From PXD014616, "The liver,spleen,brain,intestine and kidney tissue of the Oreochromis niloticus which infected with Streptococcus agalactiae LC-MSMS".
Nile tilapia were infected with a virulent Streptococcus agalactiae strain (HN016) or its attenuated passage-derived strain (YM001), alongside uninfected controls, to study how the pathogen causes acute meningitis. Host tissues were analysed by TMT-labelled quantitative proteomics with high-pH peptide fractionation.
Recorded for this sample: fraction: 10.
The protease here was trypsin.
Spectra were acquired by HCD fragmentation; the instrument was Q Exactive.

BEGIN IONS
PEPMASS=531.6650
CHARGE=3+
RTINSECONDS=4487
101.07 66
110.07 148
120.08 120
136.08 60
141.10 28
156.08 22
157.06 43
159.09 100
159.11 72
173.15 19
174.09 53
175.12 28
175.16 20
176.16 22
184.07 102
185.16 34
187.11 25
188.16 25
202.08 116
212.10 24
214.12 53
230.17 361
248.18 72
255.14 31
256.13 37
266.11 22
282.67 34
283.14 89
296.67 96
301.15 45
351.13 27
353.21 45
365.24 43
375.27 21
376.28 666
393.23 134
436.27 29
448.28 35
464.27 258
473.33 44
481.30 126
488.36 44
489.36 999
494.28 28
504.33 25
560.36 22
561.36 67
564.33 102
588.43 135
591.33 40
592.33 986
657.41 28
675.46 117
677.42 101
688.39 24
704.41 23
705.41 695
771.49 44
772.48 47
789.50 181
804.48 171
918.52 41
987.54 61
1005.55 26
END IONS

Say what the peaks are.
101.07: Imm-Q, 136.08: Imm-Y, 159.11: internal SV-CO, 174.09: internal NS-CO, 184.07: internal NS-H2O, 187.11: internal SV, 202.08: internal NS, 214.12: internal VN, 230.17: intact tag, 283.14: internal VNS-H2O, 301.15: internal VNS, 365.24: a1, 376.28: y1, 393.23: b1, 436.27: a2, 464.27: b2, 489.36: y2, 564.33: a3, 588.43: y3, 592.33: b3, 675.46: y4, 677.42: a4, 688.39: b4-NH3, 705.41: b4, 771.49: y5-H2O, 772.48: y5-NH3, 789.50: y5, 804.48: b5, 918.52: b6, 987.54: b7-H2O, 1005.55: b7

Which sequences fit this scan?
  [+229.1629]-YAQLVNSVLK[+229.1629] (0.99)

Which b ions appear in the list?
b1, b2, b3, b4, b5, b6 and b7.

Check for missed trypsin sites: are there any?
Missed sites: 0.

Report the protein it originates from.
Bactericidal permeability-increasing protein (bpifcl, A0A669FBP4), residues 484 to 493.

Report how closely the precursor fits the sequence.
Calculated m/z 531.6641 implies an error of +1.8 ppm.